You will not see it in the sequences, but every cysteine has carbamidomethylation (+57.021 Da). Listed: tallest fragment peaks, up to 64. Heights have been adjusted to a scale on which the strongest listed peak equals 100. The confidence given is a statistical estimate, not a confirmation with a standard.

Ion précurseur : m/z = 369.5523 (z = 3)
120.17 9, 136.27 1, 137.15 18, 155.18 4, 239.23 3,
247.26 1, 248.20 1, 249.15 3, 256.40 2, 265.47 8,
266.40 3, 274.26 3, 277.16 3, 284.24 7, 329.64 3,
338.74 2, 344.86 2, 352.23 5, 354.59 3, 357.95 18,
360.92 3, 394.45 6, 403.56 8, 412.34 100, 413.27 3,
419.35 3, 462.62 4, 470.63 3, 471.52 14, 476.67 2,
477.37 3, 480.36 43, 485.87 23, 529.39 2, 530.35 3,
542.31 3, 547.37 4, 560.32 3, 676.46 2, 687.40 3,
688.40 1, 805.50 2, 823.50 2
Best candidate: FK(+8)FEQQK(+8)K(+8)
ID confidence: very high
Alternatives: none
Mods: a heavy SILAC label on K2, a heavy SILAC label on K7 and a heavy SILAC label on K8 | Calculated mass: 1105.6346 Da | Error: +0.4 ppm | Backbone bonds with an ion: 6 of 7 | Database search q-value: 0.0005 | Taxon: Staphylococcus aureus | Precursor neutral mass: 1105.635 Da
Annotation:
F immonium	120.17
y1-H2O	137.15
y1	155.18
b2	284.24
y5²⁺	338.74
y6-H2O²⁺	403.56
y6²⁺	412.34
y3	419.35
y7-H2O²⁺	471.52
y7²⁺	480.36
y4-NH3	530.35
b4-H2O	542.31
y4	547.37
b4	560.32
y5	676.46
b5	688.40
y6	823.50

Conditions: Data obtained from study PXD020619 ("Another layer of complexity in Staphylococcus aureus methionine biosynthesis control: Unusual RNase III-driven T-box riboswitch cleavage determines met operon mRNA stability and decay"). The material is from Staphylococcus aureus subsp. aureus str. Newman. Recorded for this sample: strain: Newman; material: cells; medium: chemically defined medium without methionine; treatment: methionine addition after methionine deprivation; dose: 10 mM methionine. Proteolysis was carried out with trypsin. Expect fragment mass errors of up to 0.5 m/z.